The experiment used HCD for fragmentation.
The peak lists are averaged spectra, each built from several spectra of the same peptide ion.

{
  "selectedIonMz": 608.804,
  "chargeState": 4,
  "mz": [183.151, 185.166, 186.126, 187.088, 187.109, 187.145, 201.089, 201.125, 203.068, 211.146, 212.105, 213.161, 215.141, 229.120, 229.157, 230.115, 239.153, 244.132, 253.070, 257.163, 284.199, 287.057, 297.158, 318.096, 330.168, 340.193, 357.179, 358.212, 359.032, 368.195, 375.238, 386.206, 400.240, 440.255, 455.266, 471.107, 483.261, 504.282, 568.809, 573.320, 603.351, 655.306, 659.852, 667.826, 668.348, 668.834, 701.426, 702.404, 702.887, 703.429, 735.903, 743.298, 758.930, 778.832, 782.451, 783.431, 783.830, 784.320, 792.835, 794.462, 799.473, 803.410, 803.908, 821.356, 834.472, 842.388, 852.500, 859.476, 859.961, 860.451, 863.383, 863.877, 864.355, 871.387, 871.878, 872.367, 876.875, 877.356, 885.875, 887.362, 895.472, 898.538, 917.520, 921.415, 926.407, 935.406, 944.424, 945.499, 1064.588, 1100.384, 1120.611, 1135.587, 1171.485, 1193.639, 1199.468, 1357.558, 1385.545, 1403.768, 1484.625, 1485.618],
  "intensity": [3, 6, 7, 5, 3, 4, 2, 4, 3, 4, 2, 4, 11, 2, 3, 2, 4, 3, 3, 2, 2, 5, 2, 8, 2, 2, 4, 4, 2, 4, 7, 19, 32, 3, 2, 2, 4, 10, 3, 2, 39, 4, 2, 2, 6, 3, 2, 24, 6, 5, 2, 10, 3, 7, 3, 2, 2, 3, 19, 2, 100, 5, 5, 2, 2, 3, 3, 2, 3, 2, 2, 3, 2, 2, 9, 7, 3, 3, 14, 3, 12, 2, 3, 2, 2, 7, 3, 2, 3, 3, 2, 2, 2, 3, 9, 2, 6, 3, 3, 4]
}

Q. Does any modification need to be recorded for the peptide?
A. Yes - oxidation on M10.

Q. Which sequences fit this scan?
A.
  GKAEPGDKTM(ox)CDVWVPVVESLR: highly likely, 85%
  GKAEPGDKTMCDVW(ox)VPVVESLR: less likely, 15%
The fragments leave the site open.

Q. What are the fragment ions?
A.
m/z 186.126: b2
m/z 201.089: internal AE
m/z 201.125: internal SL
m/z 229.120: internal VE
m/z 239.153: b3-H2O
m/z 244.132: y4-NH3++
m/z 257.163: b3
m/z 330.168: internal ESL
m/z 358.212: y3-NH3
m/z 368.195: b4-H2O
m/z 375.238: y3
m/z 386.206: b4
m/z 400.240: y7++
m/z 455.266: a5
m/z 483.261: b5
m/z 504.282: y4
m/z 603.351: y5
m/z 655.306: b7
m/z 782.451: y7-NH3
m/z 799.473: y7
m/z 898.538: y8

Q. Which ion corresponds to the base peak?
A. The peak at m/z 799.473 belongs to y7, i.e. the last 7 residues (PVVESLR), charge 1+.

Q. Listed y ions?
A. y3, y4, y5, y7 and y8.

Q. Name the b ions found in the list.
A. b2, b3, b4, b5 and b7.